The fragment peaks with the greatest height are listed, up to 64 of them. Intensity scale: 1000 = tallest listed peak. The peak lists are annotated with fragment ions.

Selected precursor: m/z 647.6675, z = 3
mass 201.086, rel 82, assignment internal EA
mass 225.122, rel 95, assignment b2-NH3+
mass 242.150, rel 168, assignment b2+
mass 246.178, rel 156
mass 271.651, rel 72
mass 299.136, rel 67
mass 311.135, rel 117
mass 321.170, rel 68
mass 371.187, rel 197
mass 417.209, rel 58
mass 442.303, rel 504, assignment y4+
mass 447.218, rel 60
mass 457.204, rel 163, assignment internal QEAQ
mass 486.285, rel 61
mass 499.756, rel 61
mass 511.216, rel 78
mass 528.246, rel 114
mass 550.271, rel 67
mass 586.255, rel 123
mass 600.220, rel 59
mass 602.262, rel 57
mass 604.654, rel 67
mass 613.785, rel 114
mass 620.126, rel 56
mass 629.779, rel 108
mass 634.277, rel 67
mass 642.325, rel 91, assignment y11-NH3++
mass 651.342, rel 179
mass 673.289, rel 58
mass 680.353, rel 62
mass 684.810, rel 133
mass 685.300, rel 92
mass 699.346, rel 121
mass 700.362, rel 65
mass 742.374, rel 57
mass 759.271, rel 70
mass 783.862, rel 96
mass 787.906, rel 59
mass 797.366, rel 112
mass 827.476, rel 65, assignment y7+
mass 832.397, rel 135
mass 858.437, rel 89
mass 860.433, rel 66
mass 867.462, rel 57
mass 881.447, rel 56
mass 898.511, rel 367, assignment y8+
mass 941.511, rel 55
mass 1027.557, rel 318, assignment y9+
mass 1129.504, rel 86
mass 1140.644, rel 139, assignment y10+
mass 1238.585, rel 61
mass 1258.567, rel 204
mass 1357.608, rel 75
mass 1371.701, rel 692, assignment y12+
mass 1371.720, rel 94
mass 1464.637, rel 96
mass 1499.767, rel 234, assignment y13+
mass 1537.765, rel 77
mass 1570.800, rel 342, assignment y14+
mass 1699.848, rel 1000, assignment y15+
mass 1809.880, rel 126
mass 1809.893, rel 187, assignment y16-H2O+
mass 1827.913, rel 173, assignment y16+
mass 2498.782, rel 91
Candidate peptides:
- LQEAQAC(+57.02)IEANRDPVVK (99%)
Modified residues: carbamidomethylation on C7; Calculated monoisotopic mass: 1939.9786 Da; Matched intensity: 52%; Cleavages seen: 10 of 16; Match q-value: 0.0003; Source protein: Outer dynein arm-docking complex subunit 2 (Odad2, B2RY50); Location: 119-135; Species: Mus musculus; Neutral mass: 1939.981 Da

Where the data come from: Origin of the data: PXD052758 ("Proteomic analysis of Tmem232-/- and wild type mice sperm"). The material is from Mus musculus. The study asks how loss of the transmembrane protein TMEM232 causes immotile, malformed sperm and male infertility in mice. Sperm from caudal epididymides of three Tmem232 knockout and three wild-type adult mice were compared by TMT-labelled quantitative proteomics. The sample: material: sperm from caudal epididymis; time: 8 weeks old; multiplexed genotypes: Tmem232 knockout and wild type. Digestion: trypsin. Data were collected on timsTOF Pro. Where isotope peaks gave a fragment's charge, it was converted to its singly charged m/z.